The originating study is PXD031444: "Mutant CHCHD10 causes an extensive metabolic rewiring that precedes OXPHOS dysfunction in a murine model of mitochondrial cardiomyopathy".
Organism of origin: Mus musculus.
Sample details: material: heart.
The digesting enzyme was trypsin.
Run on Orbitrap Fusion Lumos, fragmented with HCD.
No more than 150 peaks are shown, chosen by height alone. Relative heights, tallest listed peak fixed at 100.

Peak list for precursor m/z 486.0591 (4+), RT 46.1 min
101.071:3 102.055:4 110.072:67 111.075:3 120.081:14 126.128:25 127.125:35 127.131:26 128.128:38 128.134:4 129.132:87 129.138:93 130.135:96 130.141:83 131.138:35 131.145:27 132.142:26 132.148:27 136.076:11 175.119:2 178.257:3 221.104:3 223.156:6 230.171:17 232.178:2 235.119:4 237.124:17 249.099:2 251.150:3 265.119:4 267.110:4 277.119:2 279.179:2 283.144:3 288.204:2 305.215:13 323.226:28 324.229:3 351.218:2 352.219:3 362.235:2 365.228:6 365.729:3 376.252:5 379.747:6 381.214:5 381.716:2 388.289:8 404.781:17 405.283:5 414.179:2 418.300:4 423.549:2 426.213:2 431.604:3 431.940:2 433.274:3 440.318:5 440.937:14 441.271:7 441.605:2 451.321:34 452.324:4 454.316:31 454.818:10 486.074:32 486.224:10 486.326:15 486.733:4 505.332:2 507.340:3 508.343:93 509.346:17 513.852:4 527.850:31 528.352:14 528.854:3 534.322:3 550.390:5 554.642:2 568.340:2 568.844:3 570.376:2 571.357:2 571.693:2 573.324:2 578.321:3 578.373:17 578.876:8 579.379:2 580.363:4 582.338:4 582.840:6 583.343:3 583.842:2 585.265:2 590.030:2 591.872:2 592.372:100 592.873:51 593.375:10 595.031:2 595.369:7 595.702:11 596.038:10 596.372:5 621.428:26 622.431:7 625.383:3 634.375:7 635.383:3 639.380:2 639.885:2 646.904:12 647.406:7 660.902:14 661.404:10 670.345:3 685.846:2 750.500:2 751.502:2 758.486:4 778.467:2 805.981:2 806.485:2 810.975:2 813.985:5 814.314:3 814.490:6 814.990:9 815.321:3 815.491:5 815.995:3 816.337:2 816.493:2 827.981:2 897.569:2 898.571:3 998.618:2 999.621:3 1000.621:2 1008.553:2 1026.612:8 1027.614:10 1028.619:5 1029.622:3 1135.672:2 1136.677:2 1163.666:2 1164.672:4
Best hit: [TMTpro]-AK[TMTpro]VFEHIGK[TMTpro] (confident, 99%)
Modifications: a TMTpro tag on the N-terminus, a TMTpro tag on K2 and a TMTpro tag on K9
Mass error: +2.3 ppm
Explained intensity: 72%
Cleavages seen: 8 of 8
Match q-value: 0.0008
Residues the ladder does not order: none
What each peak is: 102.055 is imm E, 110.072 is imm H, 111.075 is imm H+i, 120.081 is imm F, 126.128 is tag reporter, 127.125 is tag reporter, 127.131 is tag reporter, 128.128 is tag reporter, 128.134 is tag reporter, 129.132 is tag reporter, 129.138 is tag reporter, 130.135 is tag reporter, 130.141 is tag reporter, 131.138 is tag reporter, 131.145 is tag reporter, 132.142 is tag reporter, 132.148 is tag reporter, 223.156 is int(HI-28), 249.099 is int(EH-18), 251.150 is int(HI), 267.110 is int(EH), 277.119 is int(FE), 305.215 is whole tag, 376.252 is b1, 379.747 is y4(2+), 404.781 is b2(2+), 405.283 is b2(2+)+i, 414.179 is int(FEH), 440.937 is b6(3+), 441.271 is b6(3+)+i, 441.605 is b6(3+)+2i, 451.321 is y1, 452.324 is y1+i, 454.316 is b3(2+), 454.818 is b3(2+)+i, 508.343 is y2, 509.346 is y2+i, 527.850 is b4(2+), 528.352 is b4(2+)+i, 528.854 is b4(2+)+2i, 592.372 is b5(2+), 592.873 is b5(2+)+i, 593.375 is b5(2+)+2i, 621.428 is y3, 622.431 is y3+i, 660.902 is b6(2+), 661.404 is b6(2+)+i, 758.486 is y4